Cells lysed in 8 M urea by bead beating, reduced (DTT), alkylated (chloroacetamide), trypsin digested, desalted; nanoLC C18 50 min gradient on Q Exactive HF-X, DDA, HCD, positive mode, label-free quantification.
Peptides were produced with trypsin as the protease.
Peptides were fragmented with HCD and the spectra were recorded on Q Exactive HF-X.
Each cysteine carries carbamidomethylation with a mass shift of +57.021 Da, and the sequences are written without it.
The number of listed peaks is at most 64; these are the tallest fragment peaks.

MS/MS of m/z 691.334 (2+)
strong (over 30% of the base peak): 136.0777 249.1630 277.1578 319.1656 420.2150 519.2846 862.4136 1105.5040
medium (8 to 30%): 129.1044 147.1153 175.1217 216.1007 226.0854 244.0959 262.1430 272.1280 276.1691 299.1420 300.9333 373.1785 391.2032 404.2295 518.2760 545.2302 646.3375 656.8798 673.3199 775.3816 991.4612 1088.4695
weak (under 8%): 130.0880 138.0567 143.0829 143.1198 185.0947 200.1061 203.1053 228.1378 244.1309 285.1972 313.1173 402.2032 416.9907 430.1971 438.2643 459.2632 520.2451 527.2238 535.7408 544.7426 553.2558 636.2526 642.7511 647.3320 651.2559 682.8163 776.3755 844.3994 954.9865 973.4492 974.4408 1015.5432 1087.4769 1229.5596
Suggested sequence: YLNESEQNQTR
Confidence in the match: good
Elemental formula: C56H88N18O23
Share of listed intensity explained: 57%
Bonds covered: 9 of 10
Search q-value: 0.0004
Neutral mass: 1380.653 Da
Order not fixed by the main ion series: Y1-L2
Fragment ions: 136.0777 Imm-Y | 175.1217 y1 | 216.1007 int(NE-CO) | 226.0854 int(NE-H2O) | 228.1378 int(LN) | 244.0959 int(NE) | 249.1630 a2 | 276.1691 y2 | 277.1578 b2 | 391.2032 b3 | 404.2295 y3 | 518.2760 y4 | 520.2451 b4 | 544.7426 y9-NH3 2+ | 553.2558 y9 2+ | 646.3375 y5 | 682.8163 precursor-NH3 2+ | 775.3816 y6 | 844.3994 y7-H2O | 862.4136 y7 | 973.4492 y8-H2O | 974.4408 y8-NH3 | 991.4612 y8 | 1105.5040 y9